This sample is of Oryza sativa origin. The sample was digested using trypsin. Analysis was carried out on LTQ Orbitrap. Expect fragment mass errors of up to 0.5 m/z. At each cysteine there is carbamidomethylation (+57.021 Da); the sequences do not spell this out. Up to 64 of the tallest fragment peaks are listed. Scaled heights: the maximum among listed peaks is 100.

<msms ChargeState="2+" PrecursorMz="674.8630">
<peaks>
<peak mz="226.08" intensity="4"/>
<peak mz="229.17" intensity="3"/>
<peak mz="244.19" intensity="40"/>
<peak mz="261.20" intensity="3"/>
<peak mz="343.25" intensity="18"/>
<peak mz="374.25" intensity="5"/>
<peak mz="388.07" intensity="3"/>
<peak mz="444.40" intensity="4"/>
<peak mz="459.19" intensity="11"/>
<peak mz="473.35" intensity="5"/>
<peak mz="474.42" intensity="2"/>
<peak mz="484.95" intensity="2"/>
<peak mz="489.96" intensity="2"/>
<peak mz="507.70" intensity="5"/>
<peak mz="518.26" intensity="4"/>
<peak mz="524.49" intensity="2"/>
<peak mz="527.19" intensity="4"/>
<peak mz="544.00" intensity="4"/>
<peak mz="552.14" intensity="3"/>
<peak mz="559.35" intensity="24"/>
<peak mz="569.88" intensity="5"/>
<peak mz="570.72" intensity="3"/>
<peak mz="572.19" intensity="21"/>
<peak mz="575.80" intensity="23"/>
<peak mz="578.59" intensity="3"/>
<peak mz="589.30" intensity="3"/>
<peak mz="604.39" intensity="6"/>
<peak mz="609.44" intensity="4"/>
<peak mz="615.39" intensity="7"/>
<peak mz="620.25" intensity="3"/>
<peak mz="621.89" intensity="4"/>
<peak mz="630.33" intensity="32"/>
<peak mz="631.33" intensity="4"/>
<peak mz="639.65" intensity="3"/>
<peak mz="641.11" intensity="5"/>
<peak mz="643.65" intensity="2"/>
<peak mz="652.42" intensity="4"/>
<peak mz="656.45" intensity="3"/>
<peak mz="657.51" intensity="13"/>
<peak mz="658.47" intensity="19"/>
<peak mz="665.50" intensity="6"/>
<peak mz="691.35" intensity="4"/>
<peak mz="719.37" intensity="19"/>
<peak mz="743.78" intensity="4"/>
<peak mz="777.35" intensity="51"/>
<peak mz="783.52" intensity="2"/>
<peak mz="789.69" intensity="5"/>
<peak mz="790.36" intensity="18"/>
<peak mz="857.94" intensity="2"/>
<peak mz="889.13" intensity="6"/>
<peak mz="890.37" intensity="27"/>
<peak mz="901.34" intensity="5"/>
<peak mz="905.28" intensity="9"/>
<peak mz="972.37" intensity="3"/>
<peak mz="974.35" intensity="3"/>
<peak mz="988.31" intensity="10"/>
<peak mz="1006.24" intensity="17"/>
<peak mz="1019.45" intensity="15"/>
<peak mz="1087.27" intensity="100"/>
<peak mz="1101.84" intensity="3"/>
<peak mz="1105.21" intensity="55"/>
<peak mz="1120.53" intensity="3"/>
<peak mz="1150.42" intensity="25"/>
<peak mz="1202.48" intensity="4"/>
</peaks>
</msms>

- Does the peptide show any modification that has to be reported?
  No, nothing to report.

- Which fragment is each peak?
  y2 +PK at 244.19, y3 +V at 343.25, y4 +T at 444.40, y5 +D at 559.35, y6 +A at 630.33, y7 +F at 777.35, y8 +L at 890.37, y9 +E at 1019.45, y10 +M at 1150.42, y10 2+ at 575.80, b4 at 459.19, b5 +L at 572.19, b6 +F at 719.37, b7 +A at 790.36, b8 +D at 905.28, b9 +T at 1006.24, b10 +V at 1105.21, b11 +P at 1202.48, y2-H2O at 226.08, b9-H2O at 988.31, a6 at 691.35, y6 13C at 631.33

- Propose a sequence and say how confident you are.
  1. VVMELFADTVPK, confident, 99%

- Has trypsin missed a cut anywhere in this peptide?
  Zero.

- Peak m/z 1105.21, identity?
  Ion: b10. m/z: 1105.21. Corresponds to the first 10 residues (VVMELFADTV), charge 1+.

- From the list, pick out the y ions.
  y2, y3, y4, y5, y6, y7, y8, y9 and y10.